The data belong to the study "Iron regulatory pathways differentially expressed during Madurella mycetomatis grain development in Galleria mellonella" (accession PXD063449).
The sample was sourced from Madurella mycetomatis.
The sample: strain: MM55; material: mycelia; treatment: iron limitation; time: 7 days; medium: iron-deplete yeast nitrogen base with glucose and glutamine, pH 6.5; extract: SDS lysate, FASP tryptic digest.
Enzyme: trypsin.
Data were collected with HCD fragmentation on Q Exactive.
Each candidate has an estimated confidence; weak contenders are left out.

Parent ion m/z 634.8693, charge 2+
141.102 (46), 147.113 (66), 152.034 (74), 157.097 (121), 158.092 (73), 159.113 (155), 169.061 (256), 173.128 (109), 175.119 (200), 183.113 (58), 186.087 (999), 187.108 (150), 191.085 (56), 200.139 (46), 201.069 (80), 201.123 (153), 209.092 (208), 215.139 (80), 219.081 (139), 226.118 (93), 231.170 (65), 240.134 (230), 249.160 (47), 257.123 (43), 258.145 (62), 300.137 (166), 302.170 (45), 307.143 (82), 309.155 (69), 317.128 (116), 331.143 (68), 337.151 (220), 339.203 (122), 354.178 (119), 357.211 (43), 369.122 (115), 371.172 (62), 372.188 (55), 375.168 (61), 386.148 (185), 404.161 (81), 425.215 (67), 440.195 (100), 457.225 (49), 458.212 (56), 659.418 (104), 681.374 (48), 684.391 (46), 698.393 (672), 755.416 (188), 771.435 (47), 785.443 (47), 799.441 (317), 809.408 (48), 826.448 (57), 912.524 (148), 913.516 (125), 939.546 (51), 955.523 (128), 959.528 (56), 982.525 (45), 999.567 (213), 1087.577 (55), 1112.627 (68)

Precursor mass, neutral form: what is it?
1267.724 Da, the result of (m/z minus 1.00728) times 2.

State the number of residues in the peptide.
12 residues.

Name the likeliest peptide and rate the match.
GVLSLTPAQQVR, probability 0.99

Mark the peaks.
ion	m/z
y6	698.393
y7	799.441
y1	175.119
y8	912.524
b4-H2O	339.203
b2	157.097
y1-NH3	158.092
int PAQQ	425.215
int SLT	302.170
y9-NH3	982.525
b4	357.211

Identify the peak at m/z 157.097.
m/z: 157.097 | Ion: b2 | Description: the first 2 residues (GV), charge 1+

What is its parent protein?
Peroxin 11C (MMYC01_204729, A0A175W5H6), residues 241 to 252.